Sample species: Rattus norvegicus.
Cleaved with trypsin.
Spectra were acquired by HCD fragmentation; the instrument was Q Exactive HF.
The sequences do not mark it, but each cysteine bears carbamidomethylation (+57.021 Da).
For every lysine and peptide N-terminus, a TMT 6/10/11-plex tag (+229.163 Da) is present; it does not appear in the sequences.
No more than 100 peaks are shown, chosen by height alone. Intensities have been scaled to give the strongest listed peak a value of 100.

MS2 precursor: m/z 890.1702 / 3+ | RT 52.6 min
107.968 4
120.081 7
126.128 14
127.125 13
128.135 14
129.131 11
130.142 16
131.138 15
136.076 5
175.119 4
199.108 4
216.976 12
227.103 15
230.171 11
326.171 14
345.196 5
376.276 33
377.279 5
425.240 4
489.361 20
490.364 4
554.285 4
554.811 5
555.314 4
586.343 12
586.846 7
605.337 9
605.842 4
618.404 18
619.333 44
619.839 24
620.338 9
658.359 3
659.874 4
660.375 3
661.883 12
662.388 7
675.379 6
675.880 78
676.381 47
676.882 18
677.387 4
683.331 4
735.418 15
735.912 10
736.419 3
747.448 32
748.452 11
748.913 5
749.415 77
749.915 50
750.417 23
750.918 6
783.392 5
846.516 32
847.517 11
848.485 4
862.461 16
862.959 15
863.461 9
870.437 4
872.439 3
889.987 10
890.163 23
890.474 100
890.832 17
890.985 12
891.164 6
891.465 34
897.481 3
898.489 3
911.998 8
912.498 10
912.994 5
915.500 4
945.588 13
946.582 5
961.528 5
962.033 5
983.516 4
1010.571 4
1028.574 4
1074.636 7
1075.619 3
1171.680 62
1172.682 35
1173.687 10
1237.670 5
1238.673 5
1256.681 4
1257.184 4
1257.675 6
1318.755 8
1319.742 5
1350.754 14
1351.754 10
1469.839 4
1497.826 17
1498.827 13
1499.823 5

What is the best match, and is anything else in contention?
#1 DKVFCELFPEVVEEIK (prob. 0.99)

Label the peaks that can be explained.
376.276 → y1
489.361 → y2
618.404 → y3
747.448 → y4
846.516 → y5
945.588 → y6
1074.636 → y7
1171.680 → y8
586.343 → y8^2+
1318.755 → y9
659.874 → y9^2+
345.196 → b1
554.811 → b5^2+
1237.670 → b6
619.333 → b6^2+
1350.754 → b7
675.880 → b7^2+
1497.826 → b8
749.415 → b8^2+
862.461 → b10^2+
911.998 → b11^2+
961.528 → b12^2+
199.108 → internal PE-28
227.103 → internal PE
326.171 → internal PEV
425.240 → internal PEVV
554.285 → internal PEVVE
683.331 → internal PEVVEE
120.081 → Imm-F
230.171 → intact tag
126.128 → reporter ion
127.125 → reporter ion
128.135 → reporter ion
129.131 → reporter ion
130.142 → reporter ion
131.138 → reporter ion
377.279 → y1 M+1
490.364 → y2 M+1
555.314 → b5^2+ M+1
586.846 → y8^2+ M+1
619.839 → b6^2+ M+1
620.338 → b6^2+ M+2
660.375 → y9^2+ M+1
676.381 → b7^2+ M+1
676.882 → b7^2+ M+2
677.387 → b7^2+ M+3
748.452 → y4 M+1
749.915 → b8^2+ M+1
750.417 → b8^2+ M+2
750.918 → b8^2+ M+3
847.517 → y5 M+1
862.959 → b10^2+ M+1
863.461 → b10^2+ M+2
912.498 → b11^2+ M+1
912.994 → b11^2+ M+2
962.033 → b12^2+ M+1
1172.682 → y8 M+1
1173.687 → y8 M+2
1238.673 → b6 M+1
1351.754 → b7 M+1
1498.827 → b8 M+1
1499.823 → b8 M+2